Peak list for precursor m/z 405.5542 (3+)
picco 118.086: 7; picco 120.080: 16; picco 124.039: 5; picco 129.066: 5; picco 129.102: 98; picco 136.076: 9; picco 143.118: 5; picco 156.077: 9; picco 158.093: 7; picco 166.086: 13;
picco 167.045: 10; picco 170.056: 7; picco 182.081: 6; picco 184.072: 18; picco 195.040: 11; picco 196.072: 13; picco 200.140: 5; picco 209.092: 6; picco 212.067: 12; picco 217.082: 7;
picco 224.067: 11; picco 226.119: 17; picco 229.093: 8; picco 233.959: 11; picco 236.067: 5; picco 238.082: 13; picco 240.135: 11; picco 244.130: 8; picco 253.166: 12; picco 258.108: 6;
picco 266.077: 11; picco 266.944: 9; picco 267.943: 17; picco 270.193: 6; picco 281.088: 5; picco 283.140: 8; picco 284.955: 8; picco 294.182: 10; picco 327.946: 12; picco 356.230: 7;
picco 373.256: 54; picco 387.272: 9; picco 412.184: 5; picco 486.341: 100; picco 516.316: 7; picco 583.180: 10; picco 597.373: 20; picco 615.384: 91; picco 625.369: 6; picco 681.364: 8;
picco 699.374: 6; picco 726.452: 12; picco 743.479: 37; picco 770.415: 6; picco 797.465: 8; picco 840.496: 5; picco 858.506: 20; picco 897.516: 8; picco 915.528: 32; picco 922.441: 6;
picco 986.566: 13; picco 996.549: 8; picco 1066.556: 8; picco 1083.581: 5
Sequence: NNAGDKEIRVV, confident, 99%
Modified residues: none | Formula: C50H87N17O18 | Calculated mass: 1213.6415 Da | Precursor mass error: -0.6 ppm | Explained intensity: 47% | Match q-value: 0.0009 | From protein: F-ATPase gamma subunit (CELE_Y69A2AR.18, Q95XJ0) | Organism: Caenorhabditis elegans
Annotation: y1 118.086, y3 373.256, y4 486.341, y5 615.384, y6 743.479, y7 858.506, y8 915.528, y9 986.566, b2 229.093, y3-NH3 356.230, y5-H2O 597.373, y6-NH3 726.452, y7-H2O 840.496, y8-H2O 897.516, y10-NH3 1083.581, b2-NH3 212.067, int. AG 129.066, int. DK 244.130, int. IR 270.193

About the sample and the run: The origin of the sample is Caenorhabditis elegans. Experimental condition: strain: syp-4::ha(ie29); gfp::cosa-1(meIs8); genotype: HA-tagged SYP-4, GFP-tagged COSA-1; material: meiotic nuclei from germline; time: young adult (48 hours after L1); medium: peptone-enriched nematode growth medium with E. coli OP50; treatment: bait: anti-HA antibody (SYP-4::HA); extract: anti-HA immunoprecipitation, in-gel digestion. Proteins were proteolysed with chymotrypsin.